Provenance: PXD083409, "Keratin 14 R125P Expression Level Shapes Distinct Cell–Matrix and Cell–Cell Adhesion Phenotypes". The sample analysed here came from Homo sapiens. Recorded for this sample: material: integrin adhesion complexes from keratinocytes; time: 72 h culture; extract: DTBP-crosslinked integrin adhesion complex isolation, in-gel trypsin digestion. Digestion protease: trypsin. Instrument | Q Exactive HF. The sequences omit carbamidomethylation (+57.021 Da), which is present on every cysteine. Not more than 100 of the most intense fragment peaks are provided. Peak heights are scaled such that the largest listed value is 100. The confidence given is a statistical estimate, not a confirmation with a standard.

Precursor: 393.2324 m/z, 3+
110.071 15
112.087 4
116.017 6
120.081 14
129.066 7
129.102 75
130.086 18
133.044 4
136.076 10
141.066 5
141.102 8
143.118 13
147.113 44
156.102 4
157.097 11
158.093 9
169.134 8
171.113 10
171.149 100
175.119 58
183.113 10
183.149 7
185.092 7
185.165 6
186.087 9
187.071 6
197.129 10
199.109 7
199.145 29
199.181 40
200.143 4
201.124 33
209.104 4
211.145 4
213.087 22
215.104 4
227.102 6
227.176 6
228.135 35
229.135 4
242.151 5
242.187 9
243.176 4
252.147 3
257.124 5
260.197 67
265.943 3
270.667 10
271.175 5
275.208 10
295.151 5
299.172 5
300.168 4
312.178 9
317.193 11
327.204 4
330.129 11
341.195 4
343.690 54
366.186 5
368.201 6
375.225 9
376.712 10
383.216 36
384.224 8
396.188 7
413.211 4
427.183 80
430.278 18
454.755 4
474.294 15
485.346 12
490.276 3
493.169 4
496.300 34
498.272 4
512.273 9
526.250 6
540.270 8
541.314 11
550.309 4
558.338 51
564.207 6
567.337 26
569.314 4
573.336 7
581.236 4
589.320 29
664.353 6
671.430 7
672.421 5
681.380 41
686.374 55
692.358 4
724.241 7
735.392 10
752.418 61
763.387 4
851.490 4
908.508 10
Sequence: VVAGVANALAHR
Match confidence: very strong
Matched intensity: 36%
Cleavages seen: 10 of 11
Organism: Bos taurus
Observed mass: 1176.675 Da
Peak assignments: {"y1 +R": 175.119, "y2 +H": 312.178, "y3 +A": 383.216, "y4 +L": 496.300, "y5 +A": 567.337, "y6 +N": 681.380, "y6++": 341.195, "y7 +A": 752.418, "y7++": 376.712, "y8 +V": 851.490, "y9 +G": 908.508, "y9++": 454.755, "y10++ +A": 490.276, "b2 +VV": 199.145, "b4 +AG": 327.204, "y1-NH3": 158.093, "y2-NH3": 295.151, "y3-NH3": 366.186, "y5-NH3": 550.309, "y6-NH3": 664.353, "y7-NH3": 735.392, "y7-NH3++": 368.201, "a2": 171.149, "a3": 242.187, "int VAG": 228.135, "int ANA": 257.124, "int NAL": 299.172, "imm(H)": 110.071, "imm(R-NH3)": 112.087}